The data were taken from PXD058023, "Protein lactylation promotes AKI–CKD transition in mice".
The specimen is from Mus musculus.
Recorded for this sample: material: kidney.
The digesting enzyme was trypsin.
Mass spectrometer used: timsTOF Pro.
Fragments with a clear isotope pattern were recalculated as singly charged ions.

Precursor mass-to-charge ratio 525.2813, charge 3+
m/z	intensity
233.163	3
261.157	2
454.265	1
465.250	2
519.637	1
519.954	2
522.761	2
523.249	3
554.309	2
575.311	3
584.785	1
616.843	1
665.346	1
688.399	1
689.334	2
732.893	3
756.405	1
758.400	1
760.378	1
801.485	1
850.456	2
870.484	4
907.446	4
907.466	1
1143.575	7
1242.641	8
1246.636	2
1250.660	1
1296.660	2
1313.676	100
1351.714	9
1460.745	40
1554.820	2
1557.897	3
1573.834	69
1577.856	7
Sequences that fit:
1. LFAVVHFASHQW(kyn)K (confidence 85%)
Mods: oxidation to kynurenine on W12
Chemical formula: C76H108N20O17
Mass error: +1.2 ppm
Share of listed intensity explained: 81%
Bonds covered: 9 of 12
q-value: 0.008
Protein: Large ribosomal subunit protein bL21m (Mrpl21, Q9D1N9)
Protein's organism: Mus musculus
Neutral mass: 1572.822 Da
Interpreted peaks: y11 1313.676, prec 1573.834, y12 1460.745, y10 1242.641, y9 1143.575, y7 907.446, a2 233.163, y11-17 1296.660, y5 689.334, b2 261.157, y8(2+) 522.761, y3 465.250, y6 760.378